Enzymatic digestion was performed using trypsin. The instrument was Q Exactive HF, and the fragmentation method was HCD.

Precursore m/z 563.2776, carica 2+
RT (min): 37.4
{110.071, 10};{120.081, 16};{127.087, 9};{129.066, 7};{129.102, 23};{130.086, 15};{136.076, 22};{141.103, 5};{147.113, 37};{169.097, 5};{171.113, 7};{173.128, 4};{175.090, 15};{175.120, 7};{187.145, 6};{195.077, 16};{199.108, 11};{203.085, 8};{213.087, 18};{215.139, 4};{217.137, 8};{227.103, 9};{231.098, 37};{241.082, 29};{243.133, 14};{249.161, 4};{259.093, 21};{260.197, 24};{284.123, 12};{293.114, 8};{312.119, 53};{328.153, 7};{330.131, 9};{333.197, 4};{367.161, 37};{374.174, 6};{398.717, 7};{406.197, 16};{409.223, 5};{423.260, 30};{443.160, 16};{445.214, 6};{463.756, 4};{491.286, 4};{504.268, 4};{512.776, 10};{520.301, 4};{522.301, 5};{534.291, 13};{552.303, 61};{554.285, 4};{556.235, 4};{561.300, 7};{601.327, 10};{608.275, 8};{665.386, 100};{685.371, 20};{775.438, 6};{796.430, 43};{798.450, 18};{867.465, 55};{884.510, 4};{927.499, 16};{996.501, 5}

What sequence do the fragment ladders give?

Converting the precursor at m/z 563.2776 (2+) to neutral mass gives 1124.541 Da.

y series, reading in from the C-terminus, initial value water plus a proton (19.018):
y1 147.113: +128.095 = K
y2 260.197: +113.084 = L/I
y3 423.260: +163.063 = Y
y4 552.303: +129.043 = E
y5 665.386: +113.083 = L/I
y6 796.430: +131.044 = M
y7 867.465: +71.035 = A
y8 996.501: +129.036 = E
From the final y ion to the whole peptide (MH+): 129.05 = E

Take a proton (1.007) as the start and read the b series from the N-terminus:
b2 259.093: +258.086 = possibly E + E
b3 330.131: +71.038 = A

With a calculated mass of 1124.542 Da, EEAMIEYLK is the matched peptide. The mass differences alone cannot distinguish L from I.

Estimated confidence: 99%
Ion assignments: y1-H2O at 129.102, y1-NH3 at 130.086, Y immonium at 136.076, y1 at 147.113, AM-CO internal at 175.090, AM internal at 203.085, IE-CO internal at 215.139, a2 at 231.098, b2-H2O at 241.082, IE internal at 243.133, b2 at 259.093, y2 at 260.197, EY internal at 293.114, b3-H2O at 312.119, b3 at 330.131, y5 2+ at 333.197, MIE internal at 374.174, y6 2+ at 398.717, IEY internal at 406.197, y3 at 423.260, b4-H2O at 443.160, EAMI internal at 445.214, y4-H2O at 534.291, y4 at 552.303, y5 at 665.386, y6 at 796.430, y7 at 867.465, y8 at 996.501
Another precursor seems to contribute: TPEIYLAYR (2+), giving y1 at 175.120, b2 at 199.108, b3 at 328.153, y3 at 409.223, y4 at 522.301, y5 at 685.371, y6 at 798.450, y7 at 927.499